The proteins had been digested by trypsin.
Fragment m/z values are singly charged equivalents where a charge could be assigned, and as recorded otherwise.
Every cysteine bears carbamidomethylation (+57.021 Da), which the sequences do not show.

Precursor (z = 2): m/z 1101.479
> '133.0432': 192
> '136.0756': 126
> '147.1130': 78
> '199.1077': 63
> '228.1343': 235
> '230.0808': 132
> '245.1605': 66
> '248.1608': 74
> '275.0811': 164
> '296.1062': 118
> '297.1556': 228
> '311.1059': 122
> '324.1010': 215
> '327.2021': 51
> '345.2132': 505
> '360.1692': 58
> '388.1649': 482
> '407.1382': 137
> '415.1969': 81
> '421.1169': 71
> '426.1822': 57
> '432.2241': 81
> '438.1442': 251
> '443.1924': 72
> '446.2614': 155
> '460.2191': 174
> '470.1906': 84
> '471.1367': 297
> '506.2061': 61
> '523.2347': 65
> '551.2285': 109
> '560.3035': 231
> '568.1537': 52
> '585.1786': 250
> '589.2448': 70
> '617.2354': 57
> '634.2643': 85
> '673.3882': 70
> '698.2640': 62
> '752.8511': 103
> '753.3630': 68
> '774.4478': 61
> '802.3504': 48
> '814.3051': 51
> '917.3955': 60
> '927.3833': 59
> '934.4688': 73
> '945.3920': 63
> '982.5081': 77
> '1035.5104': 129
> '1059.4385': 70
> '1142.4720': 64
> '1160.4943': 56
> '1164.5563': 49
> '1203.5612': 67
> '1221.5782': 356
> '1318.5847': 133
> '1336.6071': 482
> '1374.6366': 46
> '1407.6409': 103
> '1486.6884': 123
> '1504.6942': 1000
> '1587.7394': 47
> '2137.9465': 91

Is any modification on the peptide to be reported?
Yes, report oxidation on M5 and deamidation on N8.

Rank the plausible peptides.
  INCYM(+15.99)PAN(+0.98)GETCTINTPTK (0.99)

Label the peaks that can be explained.
y1 +K 147.1130
y2 +T 248.1608
y3 +P 345.2132
y4 +T 446.2614
y5 +N 560.3035
y6 +I 673.3882
y8 +CT 934.4688
y9 +T 1035.5104
y10 +E 1164.5563
y11 +G 1221.5782
y12 +N(+0.98) 1336.6071
y13 +A 1407.6409
y14 +P 1504.6942
y14++ 752.8511
b2 +IN 228.1343
b3 +C 388.1649
b4 +Y 551.2285
b5 +M(+15.99) 698.2640
y3-H2O 327.2021
y11-H2O 1203.5612
y12-H2O 1318.5847
y14-H2O 1486.6884
y15-CH4SO 1587.7394
b5-CH4SO 634.2643
b7-CH4SO 802.3504
a3 360.1692
a4 523.2347
int TP 199.1077
int NC 275.0811
int CY-CO 296.1062
int YM(+15.99) 311.1059
int CY 324.1010
int NCY 438.1442
int PAN(+0.98)GE 470.1906
int CYM(+15.99) 471.1367
int NCYM(+15.99) 585.1786
Imm-C(cam) 133.0432
Imm-Y 136.0756

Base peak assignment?
The signal at m/z 1504.6942 is annotated y14: the last 14 residues (PANGETCTINTPTK), charge 1+.

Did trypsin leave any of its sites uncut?
Zero missed sites.

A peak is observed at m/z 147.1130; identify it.
Peak at m/z 147.1130, assigned y1: the last residue (K), charge 1+.

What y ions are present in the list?
y1, y2, y3, y4, y5, y6, y8, y9, y10, y11, y12, y13 and y14.